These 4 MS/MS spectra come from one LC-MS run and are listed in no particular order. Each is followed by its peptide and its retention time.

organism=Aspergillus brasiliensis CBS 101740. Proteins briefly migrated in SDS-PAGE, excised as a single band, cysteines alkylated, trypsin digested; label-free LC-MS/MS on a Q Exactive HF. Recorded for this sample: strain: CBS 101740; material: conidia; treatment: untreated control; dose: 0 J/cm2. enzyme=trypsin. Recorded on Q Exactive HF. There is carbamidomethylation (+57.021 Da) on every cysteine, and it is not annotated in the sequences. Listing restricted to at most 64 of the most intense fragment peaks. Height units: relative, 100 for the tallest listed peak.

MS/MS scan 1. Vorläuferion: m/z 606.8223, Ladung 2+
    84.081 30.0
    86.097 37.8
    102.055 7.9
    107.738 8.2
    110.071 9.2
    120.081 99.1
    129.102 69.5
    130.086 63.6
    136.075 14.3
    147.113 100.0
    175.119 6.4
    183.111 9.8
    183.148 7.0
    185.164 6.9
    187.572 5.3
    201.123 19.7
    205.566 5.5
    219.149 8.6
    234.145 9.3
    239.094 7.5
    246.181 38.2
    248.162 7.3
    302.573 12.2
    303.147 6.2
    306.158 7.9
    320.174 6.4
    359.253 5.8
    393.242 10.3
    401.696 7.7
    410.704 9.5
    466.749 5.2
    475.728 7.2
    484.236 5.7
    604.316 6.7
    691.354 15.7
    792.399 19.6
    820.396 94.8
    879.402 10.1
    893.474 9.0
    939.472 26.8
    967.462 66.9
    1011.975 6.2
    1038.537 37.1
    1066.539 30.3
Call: YRGNLSEFVK
Assignment confidence: 0.99
Marked peaks:
imm. K-17: 84.081
imm. L/I: 86.097
imm. E: 102.055
imm. F: 120.081
y1-18: 129.102
y1-17: 130.086
imm. Y: 136.075
y1: 147.113
int LS-18: 183.111
int LS: 201.123
y2: 246.181
b2-17: 303.147
b2: 320.174
b7-18(2+): 401.696
b7(2+): 410.704
b8-17(2+): 475.728
b8(2+): 484.236
b5: 604.316
b6: 691.354
a7: 792.399
b7: 820.396
y8: 893.474
a8: 939.472
b8: 967.462
a9: 1038.537
b9: 1066.539
tR = 30.1 min

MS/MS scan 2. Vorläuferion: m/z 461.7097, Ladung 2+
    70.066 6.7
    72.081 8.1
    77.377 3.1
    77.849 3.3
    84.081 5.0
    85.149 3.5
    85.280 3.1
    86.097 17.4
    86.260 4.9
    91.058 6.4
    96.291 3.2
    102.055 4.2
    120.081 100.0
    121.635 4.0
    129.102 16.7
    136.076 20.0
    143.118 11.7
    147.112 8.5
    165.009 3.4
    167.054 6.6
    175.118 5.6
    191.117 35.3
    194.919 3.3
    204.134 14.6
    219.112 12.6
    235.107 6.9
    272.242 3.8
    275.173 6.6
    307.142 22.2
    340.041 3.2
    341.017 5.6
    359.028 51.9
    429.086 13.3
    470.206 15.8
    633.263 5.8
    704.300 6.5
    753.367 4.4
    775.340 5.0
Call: FAAYYCK
Assignment confidence: 0.99
Marked peaks:
imm. K-17: 84.081
imm. F: 120.081
y1-18: 129.102
imm. Y: 136.076
y1: 147.112
a2: 191.117
b2: 219.112
int AY: 235.107
y2: 307.142
y3: 470.206
y4: 633.263
y5: 704.300
y6: 775.340
tR = 24.3 min

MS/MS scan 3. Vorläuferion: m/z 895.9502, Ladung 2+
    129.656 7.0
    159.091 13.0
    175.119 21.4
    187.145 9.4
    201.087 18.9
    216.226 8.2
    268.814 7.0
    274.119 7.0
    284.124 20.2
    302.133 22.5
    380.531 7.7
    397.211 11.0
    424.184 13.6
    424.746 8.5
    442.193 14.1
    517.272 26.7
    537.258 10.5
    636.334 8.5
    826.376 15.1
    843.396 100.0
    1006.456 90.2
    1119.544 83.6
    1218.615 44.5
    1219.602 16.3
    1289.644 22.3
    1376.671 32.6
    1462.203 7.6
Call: AETISAVLYPNDNLDR
Assignment confidence: 0.99
Marked peaks:
y1: 175.119
b2: 201.087
b3-18: 284.124
b3: 302.133
b4-18: 397.211
y4: 517.272
y7-17: 826.376
y7: 843.396
y8: 1006.456
y9: 1119.544
y10: 1218.615
y11: 1289.644
y12: 1376.671
tR = 61.2 min

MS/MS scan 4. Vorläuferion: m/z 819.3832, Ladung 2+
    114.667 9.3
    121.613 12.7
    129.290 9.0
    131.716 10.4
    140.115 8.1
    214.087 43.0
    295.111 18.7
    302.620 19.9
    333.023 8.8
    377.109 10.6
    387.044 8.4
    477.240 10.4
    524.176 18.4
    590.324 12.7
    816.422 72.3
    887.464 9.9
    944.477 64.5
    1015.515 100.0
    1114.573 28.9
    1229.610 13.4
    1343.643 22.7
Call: FM(ox)NDVAGAPELGTSGR
Assignment confidence: 0.99
Marked peaks:
b2: 295.111
int M(ox)ND: 377.109
y5: 477.240
b4: 524.176
y6: 590.324
y8: 816.422
y9: 887.464
y10: 944.477
y11: 1015.515
y12: 1114.573
y13: 1229.610
y14: 1343.643
tR = 39.9 min